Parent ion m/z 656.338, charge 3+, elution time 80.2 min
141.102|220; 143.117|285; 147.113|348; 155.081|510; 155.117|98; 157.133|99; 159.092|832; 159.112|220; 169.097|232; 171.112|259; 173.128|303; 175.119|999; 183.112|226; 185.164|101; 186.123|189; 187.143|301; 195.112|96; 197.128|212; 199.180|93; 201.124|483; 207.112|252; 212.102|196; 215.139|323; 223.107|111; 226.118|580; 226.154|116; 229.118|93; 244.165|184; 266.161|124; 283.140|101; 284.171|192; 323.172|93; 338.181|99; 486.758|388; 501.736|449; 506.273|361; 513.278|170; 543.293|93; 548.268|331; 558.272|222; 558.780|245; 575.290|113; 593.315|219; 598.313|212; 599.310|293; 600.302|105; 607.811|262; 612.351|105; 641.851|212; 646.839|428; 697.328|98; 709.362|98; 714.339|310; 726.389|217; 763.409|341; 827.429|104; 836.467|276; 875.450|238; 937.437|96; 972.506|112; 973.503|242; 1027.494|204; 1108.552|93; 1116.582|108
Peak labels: 147.113 = y1 +K | 284.171 = y2 +H | 513.278 = y4 +TQ | 612.351 = y5 +V | 726.389 = y6 +N | 1027.494 = y8 +DW | 600.302 = b5 | 714.339 = b6 +N | 827.429 = b7 +I | 266.161 = y2-H2O | 709.362 = y6-NH3 | 226.118 = b2-NH3 | 159.092 = immonium W
Peptide: KNDIENILDWNVTQHK - 99%
Modifications: none
Formula: C86H135N25O28
Theoretical neutral mass: 1965.9908 Da
Share of listed intensity explained: 22%
Cleavages seen: 9 of 15
Source protein: Cytoplasmic aconitate hydratase (ACO1, A0A9L0STE1)
Location: 174-189
Protein's organism: Equus caballus

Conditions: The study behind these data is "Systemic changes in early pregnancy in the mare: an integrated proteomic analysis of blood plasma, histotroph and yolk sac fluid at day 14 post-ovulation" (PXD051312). The sample was sourced from Equus caballus. Proteins were digested with trypsin. Peptide fragmentation: HCD.